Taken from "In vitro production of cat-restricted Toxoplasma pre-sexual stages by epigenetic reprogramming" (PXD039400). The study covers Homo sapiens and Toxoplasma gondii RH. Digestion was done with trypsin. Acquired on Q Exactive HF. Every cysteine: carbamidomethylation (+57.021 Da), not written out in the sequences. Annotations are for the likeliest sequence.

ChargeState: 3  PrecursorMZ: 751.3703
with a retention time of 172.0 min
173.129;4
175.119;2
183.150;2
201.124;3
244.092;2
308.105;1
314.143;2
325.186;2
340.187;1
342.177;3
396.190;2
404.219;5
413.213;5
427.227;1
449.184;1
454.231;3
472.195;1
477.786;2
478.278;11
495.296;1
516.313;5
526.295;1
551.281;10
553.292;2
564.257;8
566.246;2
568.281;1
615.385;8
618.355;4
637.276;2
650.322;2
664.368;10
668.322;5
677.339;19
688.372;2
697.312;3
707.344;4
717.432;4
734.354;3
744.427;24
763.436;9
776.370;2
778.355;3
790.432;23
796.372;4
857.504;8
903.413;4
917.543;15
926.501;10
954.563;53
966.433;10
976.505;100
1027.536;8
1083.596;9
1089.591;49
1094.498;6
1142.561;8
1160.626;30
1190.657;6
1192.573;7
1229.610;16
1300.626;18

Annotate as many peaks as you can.
y1 = 175.119; y4 = 516.313; y5 = 615.385; y6 = 744.427; y7 = 857.504; y8 = 954.563; y8^2+ = 477.786; y9 = 1083.596; b2 = 244.092; b5 = 568.281; b6 = 697.312; b7 = 796.372; internal QPV = 325.186; internal EPI = 340.187; internal PVQE = 454.231; internal PVQEVD = 668.322

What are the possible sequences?
- DQPVQEVDEEEPIEVIVER [99%]
Likely co-fragmented peptide: VNQAIWLLCTGAR, charge 2, m/z 751.40; its peaks: b3 = 342.177; b4 = 413.213; b5 = 526.295; y5 = 564.257; y6 = 677.339; y8 = 976.505; y9 = 1089.591; y10 = 1160.626